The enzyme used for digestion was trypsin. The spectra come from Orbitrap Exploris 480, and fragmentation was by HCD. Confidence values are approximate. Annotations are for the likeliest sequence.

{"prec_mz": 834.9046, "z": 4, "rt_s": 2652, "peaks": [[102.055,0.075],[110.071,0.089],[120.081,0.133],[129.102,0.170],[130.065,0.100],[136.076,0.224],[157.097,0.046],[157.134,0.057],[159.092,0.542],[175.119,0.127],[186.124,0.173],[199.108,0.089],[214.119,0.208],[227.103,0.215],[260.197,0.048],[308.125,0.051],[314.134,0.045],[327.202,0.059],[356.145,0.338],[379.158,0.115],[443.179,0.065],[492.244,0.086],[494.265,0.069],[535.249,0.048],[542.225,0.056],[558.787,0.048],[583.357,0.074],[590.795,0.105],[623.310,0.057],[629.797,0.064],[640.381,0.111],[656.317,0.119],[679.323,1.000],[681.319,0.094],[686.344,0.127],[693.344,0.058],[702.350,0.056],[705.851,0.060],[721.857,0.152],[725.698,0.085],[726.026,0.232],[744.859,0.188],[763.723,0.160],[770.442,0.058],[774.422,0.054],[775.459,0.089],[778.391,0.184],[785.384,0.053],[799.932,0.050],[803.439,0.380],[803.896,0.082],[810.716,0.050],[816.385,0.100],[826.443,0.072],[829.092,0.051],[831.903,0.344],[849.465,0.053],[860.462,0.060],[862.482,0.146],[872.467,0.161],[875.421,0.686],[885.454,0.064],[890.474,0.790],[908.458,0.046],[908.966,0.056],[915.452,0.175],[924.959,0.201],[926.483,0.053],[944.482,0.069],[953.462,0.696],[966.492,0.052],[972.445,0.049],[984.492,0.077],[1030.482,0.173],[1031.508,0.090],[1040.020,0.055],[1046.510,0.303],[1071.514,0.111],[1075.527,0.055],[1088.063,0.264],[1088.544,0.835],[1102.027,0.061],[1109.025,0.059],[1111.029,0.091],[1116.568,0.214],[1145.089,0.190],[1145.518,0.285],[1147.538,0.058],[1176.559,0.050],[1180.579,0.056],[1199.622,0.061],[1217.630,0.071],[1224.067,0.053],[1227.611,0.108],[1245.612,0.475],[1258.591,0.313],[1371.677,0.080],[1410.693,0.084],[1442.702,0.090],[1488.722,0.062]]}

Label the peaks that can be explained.
679.32 y5; 890.47 b8; 953.46 y17^2+; 875.42 y15^2+; 159.09 immonium W; 1245.61 b11; 803.44 b7; 831.90 y14^2+; 356.15 internal PEE; 1258.59 y10; 1046.51 y18^2+; 1145.52 y9; 1088.06 b20-NH3^2+; 136.08 immonium Y; 227.10 internal PE; 1116.57 b10; 924.96 y16^2+; 744.86 b13^2+; 778.39 y6; 915.45 y7; 1030.48 y8; 129.10 internal GV-CO; 872.47 b8-H2O; 721.86 y12^2+; 862.48 a8; 120.08 immonium F; 175.12 y1; 686.34 y11^2+; 640.38 b6; 1227.61 b11-H2O; 816.39 y21^3+; 1111.03 y19^2+; 1031.51 b19-NH3^2+; 1442.70 y12; 110.07 immonium H; 199.11 internal PE-CO; 1371.68 y11; 102.06 immonium E; 583.36 b5; 494.27 b9^2+; 443.18 internal SPEE; 629.80 y10^2+; 1488.72 b13; 1102.03 y19-H2O^2+; 623.31 b11^2+; 157.13 a2; 542.23 internal PEEW; 1040.02 b19^2+; 1224.07 y21^2+; 785.38 b14-H2O^2+; 308.13 internal GYS; 558.79 b10^2+; 157.10 internal GV; 314.13 internal SPE

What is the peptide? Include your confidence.
AIRELGYSPEEWGVSGYAILDDHVPFMER 99%

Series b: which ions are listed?
b5, b6, b7, b8, b9, b10, b11, b13 and b19.

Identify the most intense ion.
The ion at m/z 679.323 is y5, corresponding to the last 5 residues (PFMER), charge 1+.

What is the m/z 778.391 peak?
m/z: 778.391 | Ion: y6 | Description: the last 6 residues (VPFMER), charge 1+

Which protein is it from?
Peptidase M28 (Amuc_0134, B2ULT4), residues 233 to 261.